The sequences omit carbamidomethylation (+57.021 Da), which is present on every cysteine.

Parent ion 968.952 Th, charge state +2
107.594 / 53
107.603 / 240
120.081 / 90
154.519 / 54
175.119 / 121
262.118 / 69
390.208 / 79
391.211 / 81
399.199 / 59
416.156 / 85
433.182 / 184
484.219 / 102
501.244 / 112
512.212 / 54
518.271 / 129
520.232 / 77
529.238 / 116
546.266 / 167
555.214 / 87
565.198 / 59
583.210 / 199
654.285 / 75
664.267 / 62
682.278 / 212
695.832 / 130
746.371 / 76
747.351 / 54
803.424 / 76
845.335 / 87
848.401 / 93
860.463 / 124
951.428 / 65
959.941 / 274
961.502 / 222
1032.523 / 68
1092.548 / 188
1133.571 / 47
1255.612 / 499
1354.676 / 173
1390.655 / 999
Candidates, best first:
  ESDNHVYMTGPAEIAFR (90%)
Modified residues: none
Elemental formula: C84H125N23O28S
Calculated monoisotopic mass: 1935.8785 Da
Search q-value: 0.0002
Residues whose order the peaks leave open: E1-N4, G10-F16
Annotated peaks:
120.081: imm(F)
175.119: y1
555.214: a5
565.198: b5-H2O
583.210: b5
654.285: a6
664.267: b6-H2O
682.278: b6
746.371: y13^2
845.335: b7
860.463: y8
959.941: precursor-H2O^2
961.502: y9
1092.548: y10
1255.612: y11
1354.676: y12

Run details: Sample organism: Marchantia polymorpha. Recorded for this sample: run type: fraction series; material: thallus with rhizoids; pooled conditions: Tak-1, Tak-2, Mpfer-1, Mpmri-1; extract: strong cation exchange fractionation; fraction: SCX fraction 7. Digest: trypsin. Recorded with HCD fragmentation (instrument: Q Exactive Plus).